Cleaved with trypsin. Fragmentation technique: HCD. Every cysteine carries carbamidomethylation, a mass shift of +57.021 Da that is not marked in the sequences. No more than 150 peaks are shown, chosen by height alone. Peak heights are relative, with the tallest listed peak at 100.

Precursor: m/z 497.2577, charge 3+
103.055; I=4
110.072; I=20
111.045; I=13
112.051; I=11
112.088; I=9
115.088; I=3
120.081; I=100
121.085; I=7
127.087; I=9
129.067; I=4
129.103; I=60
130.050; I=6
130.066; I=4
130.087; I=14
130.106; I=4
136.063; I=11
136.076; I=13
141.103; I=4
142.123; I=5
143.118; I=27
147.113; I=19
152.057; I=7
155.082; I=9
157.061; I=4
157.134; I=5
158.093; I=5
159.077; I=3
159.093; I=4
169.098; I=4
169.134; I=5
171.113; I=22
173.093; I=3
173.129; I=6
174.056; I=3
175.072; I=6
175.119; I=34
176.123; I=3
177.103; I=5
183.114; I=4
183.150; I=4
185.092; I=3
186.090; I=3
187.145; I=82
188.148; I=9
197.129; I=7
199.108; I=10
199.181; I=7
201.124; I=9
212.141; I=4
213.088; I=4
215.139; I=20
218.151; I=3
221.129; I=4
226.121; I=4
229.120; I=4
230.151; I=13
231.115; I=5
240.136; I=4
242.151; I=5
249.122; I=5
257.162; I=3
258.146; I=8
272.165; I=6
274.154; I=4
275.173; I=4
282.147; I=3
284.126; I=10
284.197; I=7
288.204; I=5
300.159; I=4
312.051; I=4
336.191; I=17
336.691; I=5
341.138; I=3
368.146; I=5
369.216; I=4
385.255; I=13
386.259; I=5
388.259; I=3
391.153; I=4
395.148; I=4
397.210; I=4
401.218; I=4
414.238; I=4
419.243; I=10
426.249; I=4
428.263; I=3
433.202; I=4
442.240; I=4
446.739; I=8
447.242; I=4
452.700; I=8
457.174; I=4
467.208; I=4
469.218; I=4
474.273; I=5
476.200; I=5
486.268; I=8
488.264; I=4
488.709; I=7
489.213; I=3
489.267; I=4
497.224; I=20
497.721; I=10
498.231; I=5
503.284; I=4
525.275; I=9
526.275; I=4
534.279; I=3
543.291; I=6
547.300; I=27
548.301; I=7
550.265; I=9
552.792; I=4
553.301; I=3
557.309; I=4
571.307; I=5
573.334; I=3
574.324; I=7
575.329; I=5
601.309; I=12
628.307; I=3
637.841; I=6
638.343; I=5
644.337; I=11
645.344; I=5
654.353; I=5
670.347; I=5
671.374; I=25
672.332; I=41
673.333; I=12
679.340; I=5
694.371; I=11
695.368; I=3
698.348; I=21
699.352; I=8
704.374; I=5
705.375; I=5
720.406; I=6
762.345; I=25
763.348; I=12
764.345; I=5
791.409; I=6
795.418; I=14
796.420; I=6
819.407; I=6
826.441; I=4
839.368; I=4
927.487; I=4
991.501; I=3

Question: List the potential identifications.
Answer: DRGLTEFPADLQK (near certain)

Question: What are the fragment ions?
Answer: [(147.11, "y1"), (275.17, "y2"), (388.26, "y3"), (503.28, "y4"), (574.32, "y5"), (671.37, "y6"), (336.19, "y6^2"), (442.24, "b4"), (543.29, "b5"), (672.33, "b6"), (819.41, "b7"), (129.10, "y1-H2O"), (130.09, "y1-NH3"), (257.16, "y2-H2O"), (258.15, "y2-NH3"), (654.35, "y6-NH3"), (401.22, "y7-NH3^2"), (601.31, "y11-NH3^2"), (525.28, "b5-H2O"), (644.34, "a6"), (791.41, "a7"), (284.13, "internal PAD"), (397.21, "internal PADL"), (428.26, "internal RGLT"), (112.09, "immonium R-NH3"), (120.08, "immonium F"), (121.09, "immonium F isotope"), (336.69, "y6^2 isotope"), (526.28, "b5-H2O isotope"), (575.33, "y5 isotope"), (645.34, "a6 isotope"), (673.33, "b6 isotope")]

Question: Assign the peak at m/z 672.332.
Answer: m/z: 672.332 | Ion: b6 | Description: the first 6 residues (DRGLTE), charge 1+